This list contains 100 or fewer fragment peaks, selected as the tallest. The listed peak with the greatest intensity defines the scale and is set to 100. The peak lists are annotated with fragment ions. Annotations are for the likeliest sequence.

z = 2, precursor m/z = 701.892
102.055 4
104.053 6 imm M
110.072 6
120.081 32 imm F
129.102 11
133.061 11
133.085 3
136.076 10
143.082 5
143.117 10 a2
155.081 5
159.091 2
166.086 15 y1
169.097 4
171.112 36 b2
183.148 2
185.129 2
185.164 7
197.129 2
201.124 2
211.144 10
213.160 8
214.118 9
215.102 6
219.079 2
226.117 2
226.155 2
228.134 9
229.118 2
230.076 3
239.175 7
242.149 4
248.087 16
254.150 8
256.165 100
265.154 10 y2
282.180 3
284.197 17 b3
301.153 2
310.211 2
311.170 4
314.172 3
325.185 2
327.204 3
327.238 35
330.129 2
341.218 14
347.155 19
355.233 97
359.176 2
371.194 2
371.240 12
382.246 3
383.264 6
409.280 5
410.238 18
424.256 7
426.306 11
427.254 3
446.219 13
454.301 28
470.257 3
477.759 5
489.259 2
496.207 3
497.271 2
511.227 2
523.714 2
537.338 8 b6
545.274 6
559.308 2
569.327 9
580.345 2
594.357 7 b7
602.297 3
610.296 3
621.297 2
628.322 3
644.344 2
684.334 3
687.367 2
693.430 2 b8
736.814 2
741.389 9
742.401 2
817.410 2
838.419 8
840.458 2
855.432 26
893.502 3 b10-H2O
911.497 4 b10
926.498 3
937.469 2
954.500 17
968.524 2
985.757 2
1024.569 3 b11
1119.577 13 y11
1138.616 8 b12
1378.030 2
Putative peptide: VALPGVGVSMLNVF
How sure: 99%
Modified residues: none
Formula: C65H107N15O17S
Theoretical neutral mass: 1401.7690 Da
Protein: Cytochrome c oxidase subunit 6A1, mitochondrial (Cox6a1, P43024)
Protein positions: 47-60
Protein's organism: Mus musculus
Neutral mass: 1401.769 Da

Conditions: The sample derives from Mus musculus. The sample: extract: 80% acetonitrile supernatant, HLB solid phase extraction, reduced and alkylated peptides. Measurement was carried out with no protease digestion. Measured on Q Exactive.